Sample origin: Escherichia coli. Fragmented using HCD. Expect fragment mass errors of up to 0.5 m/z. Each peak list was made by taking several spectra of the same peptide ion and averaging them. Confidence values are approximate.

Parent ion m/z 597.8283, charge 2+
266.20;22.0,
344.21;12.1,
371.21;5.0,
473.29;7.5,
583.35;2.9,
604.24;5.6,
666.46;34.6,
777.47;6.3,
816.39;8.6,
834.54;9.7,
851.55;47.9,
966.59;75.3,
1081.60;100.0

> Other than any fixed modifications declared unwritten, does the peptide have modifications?
Modified: yes (a heavy SILAC label on L10).

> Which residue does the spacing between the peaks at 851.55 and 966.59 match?
Here the gap is 115.04, a match for aspartate (D) with its residue mass of 115.03.

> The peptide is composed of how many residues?
The peptide has 11 residues.

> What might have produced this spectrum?
IDDGQMGVIL(+6)K
Posterior probability: 99%
Competing matches: none close

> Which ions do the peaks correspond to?
266.20 y2, 344.21 b3, 666.46 y6, 777.47 y7-NH3, 816.39 b8, 834.54 y8-NH3, 851.55 y8, 966.59 y9, 1081.60 y10